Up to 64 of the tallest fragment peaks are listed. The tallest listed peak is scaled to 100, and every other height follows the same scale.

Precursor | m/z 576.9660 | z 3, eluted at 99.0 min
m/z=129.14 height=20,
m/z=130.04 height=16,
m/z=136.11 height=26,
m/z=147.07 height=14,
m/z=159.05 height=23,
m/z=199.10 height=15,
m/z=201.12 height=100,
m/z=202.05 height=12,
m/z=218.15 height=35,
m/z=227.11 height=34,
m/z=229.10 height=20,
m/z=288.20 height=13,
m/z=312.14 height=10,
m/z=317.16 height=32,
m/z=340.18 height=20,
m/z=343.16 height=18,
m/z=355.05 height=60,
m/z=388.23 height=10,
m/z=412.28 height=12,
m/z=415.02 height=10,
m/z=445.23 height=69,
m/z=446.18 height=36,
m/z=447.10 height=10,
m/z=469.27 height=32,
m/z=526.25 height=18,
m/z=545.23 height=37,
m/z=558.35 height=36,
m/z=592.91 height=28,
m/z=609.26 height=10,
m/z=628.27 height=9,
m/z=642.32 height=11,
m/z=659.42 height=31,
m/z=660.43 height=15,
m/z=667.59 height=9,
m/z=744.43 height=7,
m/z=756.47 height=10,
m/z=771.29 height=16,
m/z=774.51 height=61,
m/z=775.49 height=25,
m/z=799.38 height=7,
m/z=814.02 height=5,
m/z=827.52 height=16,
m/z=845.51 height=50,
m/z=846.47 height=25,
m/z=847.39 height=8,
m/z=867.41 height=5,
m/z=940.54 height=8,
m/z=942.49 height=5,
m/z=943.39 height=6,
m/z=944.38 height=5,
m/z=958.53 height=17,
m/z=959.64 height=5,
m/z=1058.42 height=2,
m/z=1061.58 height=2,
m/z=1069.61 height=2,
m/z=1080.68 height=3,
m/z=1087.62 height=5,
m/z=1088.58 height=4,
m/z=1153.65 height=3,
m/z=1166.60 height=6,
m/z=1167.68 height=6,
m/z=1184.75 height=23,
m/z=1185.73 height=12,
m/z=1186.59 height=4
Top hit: DLNCVPEIADTLGAVAK - 0.99
Mods: none
Calculated mass: 1727.8764 Da
Error: -0.1 ppm
Bonds covered: 14 of 16
From protein: Protein arginine N-methyltransferase 5 (Prmt5, Q8CIG8)
Position in protein: 19-35
Species: Mus musculus
Measured neutral mass: 1727.876 Da
Order not shown by the fragments: D1-L2, C4-V5
Fragment matches:
m/z=129.14 height=20 label=y1-H2O,
m/z=130.04 height=16 label=?,
m/z=136.11 height=26 label=?,
m/z=147.07 height=14 label=y1,
m/z=159.05 height=23 label=y3++,
m/z=199.10 height=15 label=?,
m/z=201.12 height=100 label=a2,
m/z=202.05 height=12 label=?,
m/z=218.15 height=35 label=y2,
m/z=227.11 height=34 label=?,
m/z=229.10 height=20 label=b2,
m/z=288.20 height=13 label=?,
m/z=312.14 height=10 label=?,
m/z=317.16 height=32 label=y3,
m/z=340.18 height=20 label=?,
m/z=343.16 height=18 label=b3,
m/z=355.05 height=60 label=?,
m/z=388.23 height=10 label=y4,
m/z=412.28 height=12 label=?,
m/z=415.02 height=10 label=?,
m/z=445.23 height=69 label=y5,
m/z=446.18 height=36 label=?,
m/z=447.10 height=10 label=?,
m/z=469.27 height=32 label=b9-H2O++,
m/z=526.25 height=18 label=?,
m/z=545.23 height=37 label=b5,
m/z=558.35 height=36 label=y6,
m/z=592.91 height=28 label=y12++,
m/z=609.26 height=10 label=?,
m/z=628.27 height=9 label=?,
m/z=642.32 height=11 label=b6 or y13++,
m/z=659.42 height=31 label=y7,
m/z=660.43 height=15 label=y7 iso1,
m/z=667.59 height=9 label=?,
m/z=744.43 height=7 label=?,
m/z=756.47 height=10 label=b15++ or y8-H2O,
m/z=771.29 height=16 label=b7,
m/z=774.51 height=61 label=y8,
m/z=775.49 height=25 label=y8 iso1,
m/z=799.38 height=7 label=?,
m/z=814.02 height=5 label=?,
m/z=827.52 height=16 label=?,
m/z=845.51 height=50 label=y9,
m/z=846.47 height=25 label=y9 iso1,
m/z=847.39 height=8 label=?,
m/z=867.41 height=5 label=b8-NH3,
m/z=940.54 height=8 label=y10-H2O,
m/z=942.49 height=5 label=?,
m/z=943.39 height=6 label=?,
m/z=944.38 height=5 label=?,
m/z=958.53 height=17 label=y10,
m/z=959.64 height=5 label=y10 iso1,
m/z=1058.42 height=2 label=?,
m/z=1061.58 height=2 label=?,
m/z=1069.61 height=2 label=y11-H2O,
m/z=1080.68 height=3 label=?,
m/z=1087.62 height=5 label=y11,
m/z=1088.58 height=4 label=y11 iso1,
m/z=1153.65 height=3 label=b11-H2O,
m/z=1166.60 height=6 label=y12-H2O,
m/z=1167.68 height=6 label=?,
m/z=1184.75 height=23 label=y12,
m/z=1185.73 height=12 label=y12 iso1,
m/z=1186.59 height=4 label=?

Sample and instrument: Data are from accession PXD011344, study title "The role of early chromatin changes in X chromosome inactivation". The biological material was derived from Mus musculus. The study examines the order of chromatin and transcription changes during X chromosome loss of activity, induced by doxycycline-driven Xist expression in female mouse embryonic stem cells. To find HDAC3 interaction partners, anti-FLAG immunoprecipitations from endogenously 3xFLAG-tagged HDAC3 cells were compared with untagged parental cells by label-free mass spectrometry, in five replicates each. Experimental condition: strain: TX1072 female embryonic stem cell line or derived clone; material: embryonic stem cell nuclear extract; extract: anti-FLAG immunoprecipitation, on-bead digest. The protein sample was treated with trypsin for digestion. Acquired on Orbitrap Fusion with HCD. Low-resolution MS/MS; allow 0.5 m/z on fragment masses.